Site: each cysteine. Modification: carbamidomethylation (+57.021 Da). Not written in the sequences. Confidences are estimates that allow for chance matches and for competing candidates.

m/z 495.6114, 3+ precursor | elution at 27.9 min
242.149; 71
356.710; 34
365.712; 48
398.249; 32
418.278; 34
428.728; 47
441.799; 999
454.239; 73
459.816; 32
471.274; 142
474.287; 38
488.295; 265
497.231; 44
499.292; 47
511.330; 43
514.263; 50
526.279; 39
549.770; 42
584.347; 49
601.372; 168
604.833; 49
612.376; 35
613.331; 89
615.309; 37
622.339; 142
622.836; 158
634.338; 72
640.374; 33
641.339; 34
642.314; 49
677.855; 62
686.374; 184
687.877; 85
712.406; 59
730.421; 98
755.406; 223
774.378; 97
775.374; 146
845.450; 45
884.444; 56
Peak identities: y4 = 488.295, y5 = 601.372, y6 = 730.421, y6(2+) = 365.712, y7 = 845.450, y10(2+) = 622.339, y11(2+) = 686.374, b2 = 242.149, b3 = 398.249, b4 = 511.330, b5 = 640.374, b6 = 755.406, b7 = 884.444, b10(2+) = 634.338, y4-NH3 = 471.274, y5-NH3 = 584.347, y6-H2O = 712.406, y6-H2O(2+) = 356.710, y10-H2O(2+) = 613.331, y11-NH3(2+) = 677.855, a5 = 612.376, int. RLED = 514.263, y10(2+) isotope = 622.836
Best candidate: LQRLEDELNRAK
Confidence: 0.99
PTMs: none
Mass error: +1.1 ppm
Intensity explained: 53%
Bonds covered: 9 of 11
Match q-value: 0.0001
From protein: Desmoplakin (DSP, P15924)
Residues: 1829-1840
Taxon: Homo sapiens
Precursor neutral mass: 1483.812 Da

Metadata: The sample was obtained from Homo sapiens. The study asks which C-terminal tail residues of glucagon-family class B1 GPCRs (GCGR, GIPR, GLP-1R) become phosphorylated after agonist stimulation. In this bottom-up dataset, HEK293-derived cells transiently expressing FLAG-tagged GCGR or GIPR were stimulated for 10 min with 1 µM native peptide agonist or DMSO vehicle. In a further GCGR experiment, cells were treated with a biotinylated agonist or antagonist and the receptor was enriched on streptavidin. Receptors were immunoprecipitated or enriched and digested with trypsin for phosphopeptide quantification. Sample details: strain: FreeStyle 293-F; material: cells; treatment: vehicle (DMSO); time: 10 min. The proteins were cleaved with trypsin.